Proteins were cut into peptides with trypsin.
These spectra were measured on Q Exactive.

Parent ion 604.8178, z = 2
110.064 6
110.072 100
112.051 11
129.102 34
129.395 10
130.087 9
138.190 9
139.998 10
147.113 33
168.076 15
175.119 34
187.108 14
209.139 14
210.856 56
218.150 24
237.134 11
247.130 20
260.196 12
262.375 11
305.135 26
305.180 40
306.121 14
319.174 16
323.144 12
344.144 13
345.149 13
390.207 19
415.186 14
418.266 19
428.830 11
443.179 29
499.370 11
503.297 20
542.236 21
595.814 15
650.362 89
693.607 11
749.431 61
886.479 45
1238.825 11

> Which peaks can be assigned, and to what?
imm(H) at 110.072; y6 at 650.362; y7 at 749.431; y8 at 886.479; y1 at 175.119; b4-NH3 at 443.179; b3-H2O at 305.135; y5 at 503.297; y4 at 390.207; y3 at 319.174; b2-H2O at 168.076; p-H2O 2+ at 595.814; b3-NH3 at 306.121; int. HV-CO at 209.139; b3 at 323.144; int. HV at 237.134

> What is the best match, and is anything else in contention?
QGHHVFIASGR
Chance of being right: 99%

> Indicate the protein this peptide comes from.
Putative phosphatase YkrA (ykrA, Q45494), residues 35 to 45.

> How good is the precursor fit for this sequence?
Compared with the calculated m/z (604.8178), the error amounts to 0.0 ppm.

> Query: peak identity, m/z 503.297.
The annotation at m/z 503.297 is y5, which stands for the last 5 residues (IASGR), charge 1+.

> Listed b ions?
b3.